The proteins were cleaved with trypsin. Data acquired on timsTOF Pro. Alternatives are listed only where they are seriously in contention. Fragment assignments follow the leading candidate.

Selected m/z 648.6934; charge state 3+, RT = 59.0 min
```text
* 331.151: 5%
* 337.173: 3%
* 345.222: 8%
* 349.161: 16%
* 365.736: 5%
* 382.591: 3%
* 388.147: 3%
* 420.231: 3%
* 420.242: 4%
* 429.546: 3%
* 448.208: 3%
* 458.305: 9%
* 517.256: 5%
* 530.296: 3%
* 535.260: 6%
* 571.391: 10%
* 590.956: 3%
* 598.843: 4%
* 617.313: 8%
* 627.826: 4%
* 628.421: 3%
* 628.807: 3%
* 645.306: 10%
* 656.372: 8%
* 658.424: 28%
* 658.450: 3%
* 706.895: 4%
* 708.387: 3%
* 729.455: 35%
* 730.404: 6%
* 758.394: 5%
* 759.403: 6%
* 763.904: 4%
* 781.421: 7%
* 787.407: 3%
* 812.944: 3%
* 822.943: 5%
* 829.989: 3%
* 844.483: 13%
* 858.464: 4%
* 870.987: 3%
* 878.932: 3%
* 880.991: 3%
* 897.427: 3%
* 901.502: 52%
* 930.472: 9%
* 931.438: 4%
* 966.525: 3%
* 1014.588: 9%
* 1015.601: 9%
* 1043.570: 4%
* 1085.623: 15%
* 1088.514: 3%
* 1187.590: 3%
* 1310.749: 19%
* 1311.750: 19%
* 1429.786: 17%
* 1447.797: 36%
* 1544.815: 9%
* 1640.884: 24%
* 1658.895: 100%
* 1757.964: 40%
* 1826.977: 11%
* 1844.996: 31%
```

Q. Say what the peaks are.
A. 345.222 y3 +VAR | 458.305 y4 +I | 571.391 y5 +L | 658.424 y6 +S | 729.455 y7 +A | 844.483 y8 +D | 901.502 y9 +G | 1014.588 y10 +L | 1085.623 y11 +A | 1310.749 y13 +PQ | 1447.797 y14 +H | 781.421 y15 2+ +N | 1658.895 y16 +P | 1757.964 y17 +V | 1844.996 y18 +S | 930.472 b9 | 1043.570 b10 +L | 598.843 y12-NH3 2+ | 1429.786 y14-H2O | 1544.815 y15-NH3 | 1640.884 y16-H2O | 1826.977 y18-H2O | 349.161 int(PNH) | 645.306 int(PNHPQA) | 1311.750 y13 isotope

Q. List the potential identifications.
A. VSVPNHPQALGDASLIVAR - 0.99

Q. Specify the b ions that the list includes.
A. b9 and b10.